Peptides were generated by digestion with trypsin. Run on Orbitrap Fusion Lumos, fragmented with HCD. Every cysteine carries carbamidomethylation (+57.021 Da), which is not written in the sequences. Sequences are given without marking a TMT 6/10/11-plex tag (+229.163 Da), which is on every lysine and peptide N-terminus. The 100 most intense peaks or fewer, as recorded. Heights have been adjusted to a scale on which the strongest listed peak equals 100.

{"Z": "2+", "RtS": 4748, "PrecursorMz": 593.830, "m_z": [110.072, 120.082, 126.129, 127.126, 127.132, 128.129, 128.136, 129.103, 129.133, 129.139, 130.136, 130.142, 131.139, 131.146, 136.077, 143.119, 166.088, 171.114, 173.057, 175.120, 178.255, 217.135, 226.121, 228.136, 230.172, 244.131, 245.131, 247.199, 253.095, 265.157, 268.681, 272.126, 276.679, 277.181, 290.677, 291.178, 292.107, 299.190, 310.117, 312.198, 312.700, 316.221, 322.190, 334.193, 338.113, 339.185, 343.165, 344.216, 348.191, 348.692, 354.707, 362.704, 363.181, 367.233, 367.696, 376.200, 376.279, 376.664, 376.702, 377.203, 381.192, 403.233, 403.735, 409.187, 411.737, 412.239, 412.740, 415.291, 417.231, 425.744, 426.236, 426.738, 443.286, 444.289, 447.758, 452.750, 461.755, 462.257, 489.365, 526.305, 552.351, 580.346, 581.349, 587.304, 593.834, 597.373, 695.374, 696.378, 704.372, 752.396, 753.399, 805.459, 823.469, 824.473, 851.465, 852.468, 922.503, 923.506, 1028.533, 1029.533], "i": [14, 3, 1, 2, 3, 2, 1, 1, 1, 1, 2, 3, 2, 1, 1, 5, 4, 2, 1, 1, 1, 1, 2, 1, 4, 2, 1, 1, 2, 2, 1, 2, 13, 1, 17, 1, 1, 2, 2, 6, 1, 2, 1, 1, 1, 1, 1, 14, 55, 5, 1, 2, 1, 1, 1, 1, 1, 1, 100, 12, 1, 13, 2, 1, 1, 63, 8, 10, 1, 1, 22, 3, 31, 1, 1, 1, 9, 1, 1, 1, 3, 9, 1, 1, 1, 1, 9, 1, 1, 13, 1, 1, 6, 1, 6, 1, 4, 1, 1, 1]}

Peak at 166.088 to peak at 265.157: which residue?
gap=99.069; residue=valine (V); residue mass=99.068

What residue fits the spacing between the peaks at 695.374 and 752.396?
With a residue mass of 57.021, glycine (G) matches the gap of 57.022.

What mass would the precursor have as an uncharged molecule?
Neutral mass = 2 × (m/z − 1.00728) = 1185.645 Da.

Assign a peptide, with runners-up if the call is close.
NVHDGVAVF
ID confidence: 99%

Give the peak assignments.
Imm-H 110.072, Imm-F 120.082, reporter 126.129, reporter 127.126, reporter 127.132, reporter 128.129, reporter 128.136, reporter 129.133, reporter 129.139, reporter 130.136, reporter 130.142, reporter 131.139, reporter 131.146, VA-CO internal 143.119, y1 166.088, VA internal 171.114, DG internal 173.057, GVA internal 228.136, tag ion 230.172, HD internal 253.095, y2 265.157, DGV internal 272.126, HDG internal 310.117, a1 316.221, b4-H2O²⁺ 339.185, DGVA internal 343.165, b1 344.216, b4²⁺ 348.191, b4²⁺ iso1 348.692, b5-H2O²⁺ 367.696, b5²⁺ 376.702, b5²⁺ iso1 377.203, VHDG internal 409.187, a2 415.291, b6-H2O²⁺ 417.231, b6²⁺ 426.236, b6²⁺ iso1 426.738, b2 443.286, b2 iso1 444.289, b7-H2O²⁺ 452.750, b7²⁺ 461.755, b7²⁺ iso1 462.257, a3 552.351, b3 580.346, b3 iso1 581.349, parent²⁺ 593.834, b4 695.374, b4 iso1 696.378, b5 752.396, b5 iso1 753.399, a6 823.469, a6 iso1 824.473, b6 851.465, b6 iso1 852.468, b7 922.503, b7 iso1 923.506

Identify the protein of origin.
Iron-containing alcohol dehydrogenase (Dhaf_0514, B8FUT5), residues 80 to 88.

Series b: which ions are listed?
b1, b2, b3, b4, b5, b6 and b7.

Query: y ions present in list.
y1 and y2.

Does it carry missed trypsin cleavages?
It has none.